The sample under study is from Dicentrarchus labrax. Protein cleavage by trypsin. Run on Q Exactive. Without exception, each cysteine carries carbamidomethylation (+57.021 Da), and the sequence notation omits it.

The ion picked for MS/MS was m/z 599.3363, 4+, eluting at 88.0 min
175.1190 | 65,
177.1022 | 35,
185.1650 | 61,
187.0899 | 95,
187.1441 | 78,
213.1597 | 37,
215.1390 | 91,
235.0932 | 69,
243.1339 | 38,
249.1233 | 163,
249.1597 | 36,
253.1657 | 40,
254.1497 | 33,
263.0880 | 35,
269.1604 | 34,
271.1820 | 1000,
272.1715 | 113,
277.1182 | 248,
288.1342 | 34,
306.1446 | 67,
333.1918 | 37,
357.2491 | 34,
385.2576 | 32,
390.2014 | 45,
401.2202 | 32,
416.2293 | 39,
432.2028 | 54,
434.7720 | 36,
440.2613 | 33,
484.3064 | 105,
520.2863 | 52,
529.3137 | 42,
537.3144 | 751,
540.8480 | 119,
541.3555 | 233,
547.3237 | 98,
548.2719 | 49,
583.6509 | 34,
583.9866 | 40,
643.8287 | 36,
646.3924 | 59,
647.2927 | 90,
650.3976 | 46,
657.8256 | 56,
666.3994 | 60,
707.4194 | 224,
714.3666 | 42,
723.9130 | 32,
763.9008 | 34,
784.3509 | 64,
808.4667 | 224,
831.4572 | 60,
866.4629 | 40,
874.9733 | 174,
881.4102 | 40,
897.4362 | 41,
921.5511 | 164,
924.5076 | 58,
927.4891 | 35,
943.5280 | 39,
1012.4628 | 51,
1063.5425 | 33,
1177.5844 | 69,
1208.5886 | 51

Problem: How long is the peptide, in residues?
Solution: It contains 22 residues.

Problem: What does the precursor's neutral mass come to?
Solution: Neutral mass: 2393.316 Da; formula: (m/z − 1.00728) × 4.

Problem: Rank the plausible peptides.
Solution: KGFTLVSGGTDNHLVLVDLRPR - very high

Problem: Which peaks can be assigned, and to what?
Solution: 175.1190: y1+ +R; 272.1715: y2+ +P; 541.3555: y4+ +LR; 271.1820: y4++; 434.7720: y7++ +LVD; 484.3064: y8++ +V; 540.8480: y9++ +L; 666.3994: y11++ +NH; 723.9130: y12++ +D; 831.4572: y15++ +GGT; 874.9733: y16++ +S; 583.6509: y16+++; 924.5076: y17++ +V; 333.1918: b3+ +KGF; 547.3237: b5+ +TL; 646.3924: b6+ +V; 1063.5425: b11+; 1177.5844: b12+ +N; 657.8256: b13++ +H; 714.3666: b14++ +L; 763.9008: b15++ +V; 927.4891: b18++ +LVD; 866.4629: y16-NH3++; 416.2293: b4-H2O+; 529.3137: b5-H2O+; 185.1650: int(LV-CO); 187.1441: int(TL-CO); 213.1597: int(LV); 215.1390: int(TL); 249.1233: int(FT); 288.1342: int(GFT-H2O); 306.1446: int(GFT); 583.9866: y16+++ isotope

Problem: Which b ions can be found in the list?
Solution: b3, b5, b6, b11, b12, b13, b14, b15 and b18.

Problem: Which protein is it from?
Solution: glycine hydroxymethyltransferase (LOC127377667, A0A8C4H5R4), residues 397 to 418.

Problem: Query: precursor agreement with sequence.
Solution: Since the calculated m/z is 599.3368, the error works out to -0.8 ppm.

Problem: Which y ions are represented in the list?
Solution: y1, y2, y4, y7, y8, y9, y11, y12, y15, y16 and y17.